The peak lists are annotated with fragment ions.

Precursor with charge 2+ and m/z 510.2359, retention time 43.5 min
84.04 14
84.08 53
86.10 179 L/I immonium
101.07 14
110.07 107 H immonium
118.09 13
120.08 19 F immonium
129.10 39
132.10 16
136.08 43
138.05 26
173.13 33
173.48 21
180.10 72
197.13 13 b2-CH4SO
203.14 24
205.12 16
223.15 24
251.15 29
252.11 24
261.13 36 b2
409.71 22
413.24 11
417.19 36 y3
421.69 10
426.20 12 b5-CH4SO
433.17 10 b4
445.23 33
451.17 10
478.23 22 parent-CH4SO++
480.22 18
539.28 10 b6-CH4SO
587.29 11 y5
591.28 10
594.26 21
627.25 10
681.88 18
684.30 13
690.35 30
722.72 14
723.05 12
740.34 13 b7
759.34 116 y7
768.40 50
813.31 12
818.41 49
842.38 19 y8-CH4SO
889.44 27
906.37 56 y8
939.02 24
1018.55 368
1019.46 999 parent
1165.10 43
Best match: IM[Oxidation]GDGIHNF, probability 60%; else IM[Oxidation]GDGLHNF, probability 35%
Mass alone cannot separate the I and L versions.
Precursor neutral mass: 1018.457 Da

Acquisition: The sample under study is from Homo sapiens. Recorded for this sample: run type: fraction series; strain: SK-N-MC expressing HLA-A*02:01; material: cells; health: Ewing sarcoma; treatment: untreated; extract: HLA class I peptides (bb7.2 immunoprecipitation); fraction: 9. Enzyme: none (no digestion step). Data acquired on Orbitrap Fusion.